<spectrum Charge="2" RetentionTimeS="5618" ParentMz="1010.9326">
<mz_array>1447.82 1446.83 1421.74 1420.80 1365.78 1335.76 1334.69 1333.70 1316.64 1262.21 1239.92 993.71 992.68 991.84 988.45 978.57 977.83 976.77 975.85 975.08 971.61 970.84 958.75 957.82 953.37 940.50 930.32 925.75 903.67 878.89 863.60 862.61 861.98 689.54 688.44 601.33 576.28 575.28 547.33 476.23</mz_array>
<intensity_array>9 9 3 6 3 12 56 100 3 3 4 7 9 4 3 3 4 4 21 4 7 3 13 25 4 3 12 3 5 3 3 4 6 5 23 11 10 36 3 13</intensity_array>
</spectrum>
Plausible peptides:
- [+57.0215]-C[+57.0215]EEVIPDEEFDPQNSR (0.35)
Observed mass: 2019.851 Da
Fragment assignments: 1333.70: y11, 1334.69: y11 13C, 575.28: b4, 688.44: b5, 476.23: b3, 601.33: y5, 576.28: b4 13C, 992.68: y8, 1446.83: y12, 1447.82: y12 13C, 993.71: y8 13C, 1420.80: b11, 689.54: b5 13C, 1421.74: b11 13C, 1316.64: y11-NH3, 547.33: a4

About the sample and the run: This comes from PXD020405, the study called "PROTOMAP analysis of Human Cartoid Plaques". The sample was prepared from Homo sapiens. Conditions of this sample: material: carotid atherosclerotic plaque tissue; clinical group: carotid atherosclerosis; method: SDS-PAGE in-gel tryptic digest, label-free LC-MS/MS; fraction: gel band 1. Digested with trypsin. The technique used to fragment the peptides was CID. Fragment masses are of low resolution, good to about 0.5 m/z.